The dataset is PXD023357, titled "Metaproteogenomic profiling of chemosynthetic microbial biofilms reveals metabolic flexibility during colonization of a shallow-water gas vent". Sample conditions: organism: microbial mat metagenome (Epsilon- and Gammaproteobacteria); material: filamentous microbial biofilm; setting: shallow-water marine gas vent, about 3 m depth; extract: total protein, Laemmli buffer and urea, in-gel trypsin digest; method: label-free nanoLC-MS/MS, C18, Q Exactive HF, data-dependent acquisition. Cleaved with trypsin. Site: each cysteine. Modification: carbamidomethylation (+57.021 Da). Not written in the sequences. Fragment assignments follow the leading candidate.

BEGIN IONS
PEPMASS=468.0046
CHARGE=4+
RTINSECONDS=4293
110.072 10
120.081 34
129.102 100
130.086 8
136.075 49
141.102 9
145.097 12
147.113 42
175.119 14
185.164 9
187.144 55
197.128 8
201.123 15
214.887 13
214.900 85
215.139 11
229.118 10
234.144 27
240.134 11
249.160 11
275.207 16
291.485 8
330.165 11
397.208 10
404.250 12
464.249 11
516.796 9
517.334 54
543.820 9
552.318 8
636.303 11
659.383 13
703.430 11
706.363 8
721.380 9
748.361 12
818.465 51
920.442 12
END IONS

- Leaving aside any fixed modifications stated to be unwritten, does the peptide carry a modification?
  No, none to report.

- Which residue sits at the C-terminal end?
  The residue is lysine (K).

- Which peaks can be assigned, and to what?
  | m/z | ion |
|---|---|
| 147.113 | y1 |
| 275.207 | y2 |
| 404.250 | y3 |
| 517.334 | y4 |
| 703.430 | y6 |
| 818.465 | y7 |
| 516.796 | y9^2+ |
| 552.318 | y10^2+ |
| 464.249 | b4 |
| 129.102 | y1-18 |
| 130.086 | y1-17 |
| 748.361 | b8-18 |
| 920.442 | b10-18 |
| 330.165 | int(TLD) |
| 136.075 | imm Y |

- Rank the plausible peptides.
  1. KYTASGGTATLDSVIEKK [secure]

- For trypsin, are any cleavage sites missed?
  Number missed: 2, directly after K1 and K17.

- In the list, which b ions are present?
  b4.

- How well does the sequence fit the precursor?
  Taking 468.0046 as the calculated m/z, the error equals +0.1 ppm.